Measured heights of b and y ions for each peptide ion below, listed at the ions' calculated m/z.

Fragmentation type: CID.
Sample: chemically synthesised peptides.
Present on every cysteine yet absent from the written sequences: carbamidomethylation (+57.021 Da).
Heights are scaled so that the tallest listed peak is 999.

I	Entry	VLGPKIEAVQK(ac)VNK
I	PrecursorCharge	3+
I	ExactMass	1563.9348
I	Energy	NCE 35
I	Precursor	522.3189
mz	Relative intensity	annotation
213.160	110	b2
261.156	50	y2
270.181	10	b3
329.698	70	y5++
360.224	70	y3
369.231	10	b7++
379.232	70	y6++
404.750	50	b8++
414.751	20	y7++
454.284	220	b9++
495.329	10	b5
530.330	110	y4
603.366	180	b11++
648.388	30	y11++
652.900	190	b12++
658.388	270	y5
676.898	999	y12++
709.922	240	b13++
733.440	70	y13++
737.456	20	b7
757.457	20	y6
808.493	210	b8
828.494	10	y7
907.561	70	b9
END

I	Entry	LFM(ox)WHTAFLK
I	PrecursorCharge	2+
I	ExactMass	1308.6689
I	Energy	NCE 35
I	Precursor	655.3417
mz	Relative intensity	annotation
260.197	80	y2
261.160	100	b2
358.708	20	y6++
407.265	140	y3
408.195	180	b3
478.302	140	y4
525.747	999	b8++
579.350	320	y5
582.289	60	b9++
594.274	60	b4
598.800	420	y9++
716.409	460	y6
731.333	160	b5
832.381	120	b6
902.488	659	y7
903.418	220	b7
1049.524	340	y8
1050.487	260	b8
1163.571	300	b9
END

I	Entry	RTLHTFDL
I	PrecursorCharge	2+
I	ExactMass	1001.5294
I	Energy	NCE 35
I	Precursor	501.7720
mz	Relative intensity	annotation
247.129	50	y2
254.653	30	b4++
305.177	120	b5++
371.240	60	b3
378.711	110	b6++
394.197	40	y3
436.225	999	b7++
508.299	150	b4
609.347	100	b5
632.304	30	y5
756.415	50	b6
871.442	20	b7
END

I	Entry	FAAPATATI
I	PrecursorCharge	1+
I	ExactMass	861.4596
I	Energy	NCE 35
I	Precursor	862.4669
mz	Relative intensity	annotation
290.150	10	b3
387.203	40	b4
458.240	70	b5
559.287	150	b6
573.324	999	y6
630.325	450	b7
644.361	320	y7
731.372	260	b8
END

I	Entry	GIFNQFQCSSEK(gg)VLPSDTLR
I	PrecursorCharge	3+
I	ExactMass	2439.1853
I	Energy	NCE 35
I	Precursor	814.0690
mz	Relative intensity	annotation
318.181	10	b3
344.685	30	y6++
389.251	20	y3
401.227	20	y7++
432.224	20	b4
504.278	20	y4
560.283	50	b5
571.830	40	y9++
591.310	30	y5
636.351	20	y10++
679.867	40	y11++
688.362	999	y6
707.351	70	b6
723.383	60	y12++
770.846	180	b12++
801.446	220	y7
803.399	70	y13++
820.380	60	b13++
835.410	50	b7
867.428	60	y14++
876.922	150	b14++
900.515	100	y8
925.449	20	b15++
940.962	60	y15++
968.965	20	b16++
995.440	30	b8
1004.991	20	y16++
1026.478	20	b17++
1062.013	120	y17++
1082.472	40	b9
1133.544	20	b19++
1135.547	50	y18++
1142.653	20	y9
1298.547	30	b11
END

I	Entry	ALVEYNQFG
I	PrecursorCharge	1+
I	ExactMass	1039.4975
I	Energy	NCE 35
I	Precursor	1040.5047
mz	Relative intensity	annotation
413.239	10	b4
465.209	50	y4
576.303	70	b5
628.273	80	y5
690.346	120	b6
757.315	110	y6
818.404	549	b7
856.384	100	y7
965.473	999	b8
END

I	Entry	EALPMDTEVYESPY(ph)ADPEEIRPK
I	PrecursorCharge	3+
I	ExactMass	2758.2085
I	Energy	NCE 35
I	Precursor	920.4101
mz	Relative intensity	annotation
314.171	33	b3
400.267	33	y3
434.748	266	y7++
513.351	67	y4
642.393	33	y5
697.821	233	y11++
741.337	300	y12++
771.436	33	y6
805.859	100	y13++
868.489	233	y7
887.382	566	b8
936.924	133	y15++
1001.446	100	y16++
1051.969	266	y17++
1109.483	366	y18++
1175.003	200	y19++
1223.530	999	y20++
1280.072	100	y21++
END

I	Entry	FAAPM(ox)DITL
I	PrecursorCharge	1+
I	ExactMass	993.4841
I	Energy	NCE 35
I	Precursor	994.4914
mz	Relative intensity	annotation
387.203	20	b4
534.238	50	b5
649.265	80	b6
705.349	999	y6
762.349	829	b7
776.386	340	y7
863.397	370	b8
END

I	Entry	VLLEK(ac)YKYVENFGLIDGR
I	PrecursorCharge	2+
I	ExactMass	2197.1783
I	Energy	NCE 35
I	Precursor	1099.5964
mz	Relative intensity	annotation
347.167	40	y3
455.286	20	b4
460.251	30	y4
560.293	10	y10++
573.336	60	y5
589.845	10	b9++
625.392	80	b5
630.357	160	y6
705.872	20	y12++
777.425	110	y7
787.404	20	y13++
788.455	150	b6
872.457	170	y14++
891.468	380	y8
916.550	50	b7
926.516	10	b15++
936.978	140	y15++
993.520	270	y16++
1020.511	480	y9
1050.062	100	y17++
1079.614	290	b8
1119.579	470	y10
1178.682	190	b9
1282.643	999	y11
1307.725	200	b10
1410.738	500	y12
1421.767	50	b11
1568.836	60	b12
1573.801	440	y13
1625.857	30	b13
1738.941	40	b14
1743.906	70	y14
1852.026	60	b15
1872.949	40	y15
1967.052	360	b16
END

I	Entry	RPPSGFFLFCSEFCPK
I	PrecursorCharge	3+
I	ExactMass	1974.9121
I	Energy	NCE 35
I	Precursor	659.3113
mz	Relative intensity	annotation
244.166	160	y2
254.161	20	b2
276.136	20	y4++
384.173	20	y6++
395.206	70	b7++
404.196	320	y3
438.246	30	b4
451.748	470	b8++
464.189	210	y7++
495.267	20	b5
525.282	939	b9++
537.723	370	y8++
551.265	300	y4
594.265	140	y9++
605.297	859	b10++
642.336	210	b6
648.813	300	b11++
667.799	50	y10++
680.307	170	y5
713.335	549	b12++
741.333	30	y11++
767.339	470	y6
769.844	50	y12++
786.869	839	b13++
789.404	140	b7
813.360	40	y13++
861.886	40	y14++
866.884	999	b14++
902.488	260	b8
910.413	40	y15++
915.411	70	b15++
927.370	470	y7
1049.557	140	b9
1074.438	190	y8
1187.522	40	y9
1209.587	10	b10
END

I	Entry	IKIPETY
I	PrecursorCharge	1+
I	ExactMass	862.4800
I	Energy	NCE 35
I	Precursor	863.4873
mz	Relative intensity	annotation
283.129	60	y2
355.270	50	b3
509.224	999	y4
581.366	50	b5
622.308	250	y5
682.413	210	b6
750.403	20	y6
END

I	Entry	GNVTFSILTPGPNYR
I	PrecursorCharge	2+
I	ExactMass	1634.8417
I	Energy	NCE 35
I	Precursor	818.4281
mz	Relative intensity	annotation
519.256	20	b5
549.278	20	y4
606.288	40	b6
632.838	20	y11++
683.362	60	y12++
703.352	999	y6
719.372	50	b7
789.917	30	y14++
804.400	440	y7
832.456	60	b8
917.484	290	y8
933.504	340	b9
1030.557	50	b10
1087.578	10	b11
1117.600	90	y10
1264.668	20	y11
END

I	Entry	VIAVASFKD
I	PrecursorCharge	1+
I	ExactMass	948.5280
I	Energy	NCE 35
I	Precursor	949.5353
mz	Relative intensity	annotation
284.197	82	b3
383.265	163	b4
409.208	245	y3
454.302	224	b5
496.240	744	y4
541.334	204	b6
567.277	805	y5
666.346	764	y6
688.403	673	b7
737.383	938	y7
816.498	999	b8
850.467	163	y8
END